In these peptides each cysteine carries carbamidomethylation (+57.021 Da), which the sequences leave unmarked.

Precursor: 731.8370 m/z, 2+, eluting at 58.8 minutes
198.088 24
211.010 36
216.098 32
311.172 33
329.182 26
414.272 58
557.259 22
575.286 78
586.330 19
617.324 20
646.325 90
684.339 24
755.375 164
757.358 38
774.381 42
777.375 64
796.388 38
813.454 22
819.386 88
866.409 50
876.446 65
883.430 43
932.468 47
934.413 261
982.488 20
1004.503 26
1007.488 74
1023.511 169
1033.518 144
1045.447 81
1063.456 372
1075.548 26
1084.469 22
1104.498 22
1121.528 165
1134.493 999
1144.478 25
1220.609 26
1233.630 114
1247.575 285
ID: none found
Measured neutral mass: 1461.659 Da

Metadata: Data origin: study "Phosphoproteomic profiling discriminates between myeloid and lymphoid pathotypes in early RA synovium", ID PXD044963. Sampled organism(s): Homo sapiens. Pilot study testing whether label-free phosphoproteome and total proteome profiling of small pre-treatment synovial biopsies from treatment-naive early rheumatoid arthritis patients can distinguish histological pathotypes and active kinase signalling. Eight biopsies were analysed, four of lymphoid and four of myeloid pathotype, and phosphosites were also correlated with clinical scores. Recorded for this sample: material: synovial tissue biopsy; clinical group: rheumatoid arthritis, myeloid pathotype; treatment: none (treatment-naive); extract: total proteome. The protease here was trypsin. The mass spectrometer was Q Exactive.